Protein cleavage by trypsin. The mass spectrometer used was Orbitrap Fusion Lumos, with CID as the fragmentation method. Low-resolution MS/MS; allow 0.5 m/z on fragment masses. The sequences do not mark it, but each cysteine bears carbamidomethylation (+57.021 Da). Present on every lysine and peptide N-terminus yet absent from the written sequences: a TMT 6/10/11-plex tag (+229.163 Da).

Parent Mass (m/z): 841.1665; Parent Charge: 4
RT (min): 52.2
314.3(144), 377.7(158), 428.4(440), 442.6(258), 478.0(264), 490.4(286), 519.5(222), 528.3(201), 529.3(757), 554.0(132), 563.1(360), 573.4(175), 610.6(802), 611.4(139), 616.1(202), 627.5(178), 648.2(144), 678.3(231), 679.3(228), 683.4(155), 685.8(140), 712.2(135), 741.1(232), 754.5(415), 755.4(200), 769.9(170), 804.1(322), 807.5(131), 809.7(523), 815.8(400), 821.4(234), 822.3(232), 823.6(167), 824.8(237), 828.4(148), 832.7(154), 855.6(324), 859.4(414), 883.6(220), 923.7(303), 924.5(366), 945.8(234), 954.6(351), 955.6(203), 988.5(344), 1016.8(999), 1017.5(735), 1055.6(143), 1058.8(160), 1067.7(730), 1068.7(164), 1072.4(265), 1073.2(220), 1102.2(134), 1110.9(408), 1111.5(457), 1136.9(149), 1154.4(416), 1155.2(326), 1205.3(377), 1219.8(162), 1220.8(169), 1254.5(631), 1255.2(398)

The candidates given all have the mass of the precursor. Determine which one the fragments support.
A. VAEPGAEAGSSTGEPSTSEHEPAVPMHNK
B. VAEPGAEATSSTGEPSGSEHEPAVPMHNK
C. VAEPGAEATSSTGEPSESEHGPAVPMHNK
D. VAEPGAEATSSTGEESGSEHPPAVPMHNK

The answer is D, VAEPGAEATSSTGEESGSEHPPAVPMHNK. Matched b and y ions by option: 16 for A, 23 for B, 23 for C and 29 for D.

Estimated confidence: 99%
Fragment assignments: 1016.8 [y17++], 529.3 [b3], 1254.5 [b24++], 428.4 [y5++], 1154.4 [y20++], 754.5 [b6], 1110.9 [y19++], 954.6 [y6], 988.5 [y16++ or y27+++], 855.6 [y5], 923.7 [y15++], 490.4 [y2], 478.0 [y6++ or b8++], 741.1 [y19+++], 678.3 [y17+++], 883.6 [b7], 955.6 [y6 M+1], 755.4 [b6 M+1], 627.5 [y3], 769.9 [y20+++], 823.6 [b15++], 1219.8 [y9], 683.4 [b5], 1055.6 [b9]